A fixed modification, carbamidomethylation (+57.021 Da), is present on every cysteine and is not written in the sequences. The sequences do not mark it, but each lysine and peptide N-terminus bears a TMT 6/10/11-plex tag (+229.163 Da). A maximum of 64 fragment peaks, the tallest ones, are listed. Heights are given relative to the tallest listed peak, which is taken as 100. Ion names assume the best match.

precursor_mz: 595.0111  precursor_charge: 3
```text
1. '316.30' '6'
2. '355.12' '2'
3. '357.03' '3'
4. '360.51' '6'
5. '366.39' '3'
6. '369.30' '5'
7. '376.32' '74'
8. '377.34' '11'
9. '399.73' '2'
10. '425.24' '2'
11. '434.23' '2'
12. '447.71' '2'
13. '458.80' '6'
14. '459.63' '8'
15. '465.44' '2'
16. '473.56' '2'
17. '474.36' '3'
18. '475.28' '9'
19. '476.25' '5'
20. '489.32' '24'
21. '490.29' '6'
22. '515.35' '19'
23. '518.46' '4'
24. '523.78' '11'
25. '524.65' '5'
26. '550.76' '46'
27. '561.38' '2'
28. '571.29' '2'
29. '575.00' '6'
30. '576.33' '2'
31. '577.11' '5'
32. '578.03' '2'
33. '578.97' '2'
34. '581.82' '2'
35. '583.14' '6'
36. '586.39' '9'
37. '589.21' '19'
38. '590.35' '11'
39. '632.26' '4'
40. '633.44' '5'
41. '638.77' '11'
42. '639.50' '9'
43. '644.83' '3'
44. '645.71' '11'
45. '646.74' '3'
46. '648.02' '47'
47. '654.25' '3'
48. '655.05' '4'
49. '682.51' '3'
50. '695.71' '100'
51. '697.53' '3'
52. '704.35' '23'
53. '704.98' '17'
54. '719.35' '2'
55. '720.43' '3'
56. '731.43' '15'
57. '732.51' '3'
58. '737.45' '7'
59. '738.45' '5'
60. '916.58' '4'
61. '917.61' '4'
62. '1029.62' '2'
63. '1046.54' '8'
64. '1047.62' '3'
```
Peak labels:
y1+ 376.32
y2+ 489.32
y3+ 590.35
y4+ 737.45
b4+ 632.26
b5+ 731.43
b6++ 459.63
b7+ 1046.54
b7++ 523.78
b9++ 648.02
b10++ 704.35
y4-NH3+ 720.43
b9-H2O++ 638.77
b10-H2O++ 695.71
prec-H2O+++ 589.21
y1+ isotope 377.34
y2+ isotope 490.29
b5+ isotope 732.51
b7+ isotope 1047.62
First choice: GPTFVWEFTLK
Probability correct: 99%
Alternative assignments: n/a
Modifications: only the fixed ones
Formula: C82[13C]8H133N15[15N]2O20
Theoretical neutral mass: 1782.0122 Da
Error: -0.4 ppm
Intensity explained: 61%
Bond coverage: 7 of 10
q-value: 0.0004
Taxon: Paratrimastix pyriformis
Observed mass: 1782.011 Da
Order not shown by the fragments: G1-F4

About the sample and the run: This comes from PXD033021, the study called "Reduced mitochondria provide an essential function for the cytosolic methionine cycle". Organism(s): Paratrimastix pyriformis. Protease used: trypsin. Setup: Orbitrap Fusion, CID. Expect fragment mass errors of up to 0.5 m/z.